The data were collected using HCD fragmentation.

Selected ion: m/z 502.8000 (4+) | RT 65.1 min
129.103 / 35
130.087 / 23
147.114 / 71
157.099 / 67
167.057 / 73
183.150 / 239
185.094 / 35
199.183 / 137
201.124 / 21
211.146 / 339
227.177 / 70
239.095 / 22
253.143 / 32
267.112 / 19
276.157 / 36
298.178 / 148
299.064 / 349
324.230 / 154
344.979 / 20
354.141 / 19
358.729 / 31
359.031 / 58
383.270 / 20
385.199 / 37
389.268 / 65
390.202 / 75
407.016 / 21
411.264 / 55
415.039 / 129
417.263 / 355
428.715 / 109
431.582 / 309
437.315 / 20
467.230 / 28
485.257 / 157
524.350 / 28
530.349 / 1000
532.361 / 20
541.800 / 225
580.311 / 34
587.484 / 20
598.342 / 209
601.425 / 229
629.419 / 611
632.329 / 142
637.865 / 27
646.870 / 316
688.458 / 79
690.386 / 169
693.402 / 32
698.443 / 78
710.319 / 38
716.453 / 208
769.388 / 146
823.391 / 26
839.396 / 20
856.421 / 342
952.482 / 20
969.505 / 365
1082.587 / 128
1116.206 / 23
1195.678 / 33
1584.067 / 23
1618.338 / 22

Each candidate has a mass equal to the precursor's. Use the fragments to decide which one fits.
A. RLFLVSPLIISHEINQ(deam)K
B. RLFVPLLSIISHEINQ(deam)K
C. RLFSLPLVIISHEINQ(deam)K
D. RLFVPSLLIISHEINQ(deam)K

Choice A, RLFLVSPLIISHEINQ(deam)K.

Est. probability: 0.95
Fragment assignments: y1 147.114; y2 276.157; y3 390.202; y5 632.329; y6 769.388; y6++ 385.199; y7 856.421; y7++ 428.715; y8 969.505; y8++ 485.257; y9 1082.587; y9++ 541.800; y10 1195.678; y10++ 598.342; y11++ 646.870; y11+++ 431.582; y12++ 690.386; b3 417.263; b4 530.349; b5 629.419; b6 716.453; b6++ 358.729; y1-H2O 129.103; y1-NH3 130.087; y7-NH3 839.396; y8-NH3 952.482; y11-H2O++ 637.865; b6-H2O 698.443; a3 389.268; a5 601.425; a6 688.458; int SP-CO 157.099; int PL-CO 183.150; int SP 185.094; int LI-CO 199.183; int IS 201.124; int PL 211.146; int LI 227.177; int HE 267.112; int SPL 298.178; int PLI 324.230; int SHE 354.141; int SPLI 411.264; int PLII 437.315; int ISHE 467.230; int PLIIS 524.350